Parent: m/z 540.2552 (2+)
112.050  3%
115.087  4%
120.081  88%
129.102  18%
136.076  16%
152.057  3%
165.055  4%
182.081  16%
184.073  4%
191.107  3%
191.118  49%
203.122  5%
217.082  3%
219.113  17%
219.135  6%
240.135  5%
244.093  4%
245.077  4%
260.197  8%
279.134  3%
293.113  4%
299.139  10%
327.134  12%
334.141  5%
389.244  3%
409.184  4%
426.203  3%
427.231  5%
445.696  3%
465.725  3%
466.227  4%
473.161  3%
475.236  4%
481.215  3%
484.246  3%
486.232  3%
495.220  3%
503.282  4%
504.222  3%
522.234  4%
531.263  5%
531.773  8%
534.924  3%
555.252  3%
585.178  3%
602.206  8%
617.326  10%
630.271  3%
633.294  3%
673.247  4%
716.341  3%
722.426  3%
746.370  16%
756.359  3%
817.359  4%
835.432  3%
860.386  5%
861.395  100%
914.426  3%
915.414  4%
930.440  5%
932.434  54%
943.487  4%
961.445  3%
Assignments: 260.197 y2 +KL; 389.244 y3 +E; 503.282 y4 +N; 617.326 y5 +N; 746.370 y6 +E; 861.395 y7 +D; 932.434 y8 +A; 219.113 b2 +FA; 334.141 b3 +D; 914.426 y8-H2O; 915.414 y8-NH3; 191.118 a2; 217.082 internal DE-CO; 244.093 internal EN; 245.077 internal DE; 473.161 internal DENN; 486.232 internal NNEK; 120.081 imm. F
Leading candidate: FADENNEKL (0.99)
Calculated mass: 1078.4931 Da
Error: +2.5 ppm
Explained intensity: 62%
Bond coverage: 7 of 8
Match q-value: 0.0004
Measured neutral mass: 1078.496 Da

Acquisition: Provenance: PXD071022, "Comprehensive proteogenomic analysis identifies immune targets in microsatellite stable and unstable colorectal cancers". The origin of the sample is Homo sapiens. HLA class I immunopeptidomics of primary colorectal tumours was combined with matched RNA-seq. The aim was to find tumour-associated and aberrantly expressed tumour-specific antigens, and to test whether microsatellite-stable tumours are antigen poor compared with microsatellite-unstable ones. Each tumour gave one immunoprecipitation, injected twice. There was no protease digestion in this experiment. The instrument in this experiment was Orbitrap Ascend.